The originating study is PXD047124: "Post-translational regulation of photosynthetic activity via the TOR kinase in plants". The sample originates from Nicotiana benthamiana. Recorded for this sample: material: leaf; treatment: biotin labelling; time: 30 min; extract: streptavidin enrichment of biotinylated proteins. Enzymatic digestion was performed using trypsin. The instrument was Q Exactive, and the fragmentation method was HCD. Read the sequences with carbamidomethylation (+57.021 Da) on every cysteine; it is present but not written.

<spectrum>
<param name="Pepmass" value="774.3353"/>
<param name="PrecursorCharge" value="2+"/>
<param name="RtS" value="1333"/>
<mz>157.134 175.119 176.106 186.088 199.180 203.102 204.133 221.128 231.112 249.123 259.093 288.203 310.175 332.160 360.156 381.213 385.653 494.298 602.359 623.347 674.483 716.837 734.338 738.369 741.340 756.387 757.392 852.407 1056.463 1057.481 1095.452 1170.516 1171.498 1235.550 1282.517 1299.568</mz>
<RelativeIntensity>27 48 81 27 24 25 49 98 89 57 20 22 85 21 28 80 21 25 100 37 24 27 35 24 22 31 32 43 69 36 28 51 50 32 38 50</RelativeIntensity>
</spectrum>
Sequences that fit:
- FTENGM(+15.99)NDELAYK, probability 99%
PTMs: oxidation on M6
Mass error: -3.2 ppm
Bonds covered: 9 of 12
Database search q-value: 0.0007
Stretches of unproven order: F1-T2, G5-M6, Y12-K13
Matched peaks: 310.175 is y2; 381.213 is y3; 494.298 is y4; 623.347 is y5; 738.369 is y6; 852.407 is y7; 1056.463 is y9; 1170.516 is y10; 1299.568 is y11; 249.123 is b2; 1235.550 is y11-CH4SO; 1282.517 is y11-NH3; 231.112 is b2-H2O; 360.156 is b3-H2O; 221.128 is a2